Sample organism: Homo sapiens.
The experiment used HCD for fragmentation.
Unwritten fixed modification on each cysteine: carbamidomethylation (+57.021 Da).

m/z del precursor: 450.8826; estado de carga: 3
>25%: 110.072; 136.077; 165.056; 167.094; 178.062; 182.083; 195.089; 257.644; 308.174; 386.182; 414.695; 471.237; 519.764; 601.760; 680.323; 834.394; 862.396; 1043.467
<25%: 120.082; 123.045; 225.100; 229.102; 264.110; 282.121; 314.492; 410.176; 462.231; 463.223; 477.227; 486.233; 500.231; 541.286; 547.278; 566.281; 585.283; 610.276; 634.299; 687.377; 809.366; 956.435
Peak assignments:
ion	m/z
H immonium	110.072
F immonium	120.082
Y immonium	136.077
internal GH-CO	167.094
y1	182.083
internal GH	195.089
internal HS	225.100
internal PM	229.102
internal GHS-H2O	264.110
internal GHS	282.121
b3	308.174
y3	410.176
b8-H2O++	462.231
b8++	471.237
b9++	519.764
y4	566.281
b10++	585.283
y10-H2O++	610.276
y5	680.323
y6	809.366
y7	956.435
y8	1043.467
Leading candidate: IGHSFENRPMY
Confidence: 99%
Molecular formula: C60H87N17O17S; Explained intensity: 64%; Protein match: Carboxypeptidase A4 (CPA4, Q9UI42); Residues: 149-159; Observed mass: 1349.626 Da; Order taken from the database: I1-H3